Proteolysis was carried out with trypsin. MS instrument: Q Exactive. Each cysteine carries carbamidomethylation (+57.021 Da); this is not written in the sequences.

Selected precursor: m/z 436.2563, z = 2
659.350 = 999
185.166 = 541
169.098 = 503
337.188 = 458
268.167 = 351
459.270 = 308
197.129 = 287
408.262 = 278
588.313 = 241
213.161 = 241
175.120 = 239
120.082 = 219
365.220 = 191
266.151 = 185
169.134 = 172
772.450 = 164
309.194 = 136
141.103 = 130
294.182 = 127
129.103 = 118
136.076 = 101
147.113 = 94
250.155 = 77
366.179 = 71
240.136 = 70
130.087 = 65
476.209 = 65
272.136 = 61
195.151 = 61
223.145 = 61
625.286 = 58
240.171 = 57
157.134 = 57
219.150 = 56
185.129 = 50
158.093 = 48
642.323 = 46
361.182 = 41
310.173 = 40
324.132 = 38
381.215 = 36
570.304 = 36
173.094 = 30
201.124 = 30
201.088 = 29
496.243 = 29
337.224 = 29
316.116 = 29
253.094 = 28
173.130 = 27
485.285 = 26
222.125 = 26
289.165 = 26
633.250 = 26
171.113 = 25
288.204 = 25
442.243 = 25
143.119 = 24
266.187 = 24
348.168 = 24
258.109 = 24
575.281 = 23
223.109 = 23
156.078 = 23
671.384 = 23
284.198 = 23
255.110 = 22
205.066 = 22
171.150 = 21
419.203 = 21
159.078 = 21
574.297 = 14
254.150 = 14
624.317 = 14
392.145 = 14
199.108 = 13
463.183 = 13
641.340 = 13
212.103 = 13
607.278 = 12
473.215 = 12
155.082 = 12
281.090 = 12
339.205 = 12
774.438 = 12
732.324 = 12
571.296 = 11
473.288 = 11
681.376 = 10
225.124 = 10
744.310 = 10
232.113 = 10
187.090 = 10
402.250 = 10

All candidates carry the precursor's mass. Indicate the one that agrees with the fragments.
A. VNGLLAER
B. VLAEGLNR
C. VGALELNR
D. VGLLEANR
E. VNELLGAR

B, i.e. VLAEGLNR. Matched fragment ions of the b and y series: 1 for A, 8 for B, 4 for C, 2 for D and 1 for E.

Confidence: very high
Fragment annotation: 158.09 -> y(1)-NH3, 175.12 -> y(1), 185.17 -> a(2), 195.15 -> b(2)-H2O, 213.16 -> b(2), 258.11 -> AEG internal, 266.19 -> b(3)-H2O, 272.14 -> y(2)-NH3, 284.20 -> b(3), 289.17 -> y(2), 402.25 -> y(3), 442.24 -> y(4)-NH3, 459.27 -> y(4), 570.30 -> y(5)-H2O, 588.31 -> y(5), 641.34 -> y(6)-H2O, 642.32 -> y(6)-NH3, 659.35 -> y(6)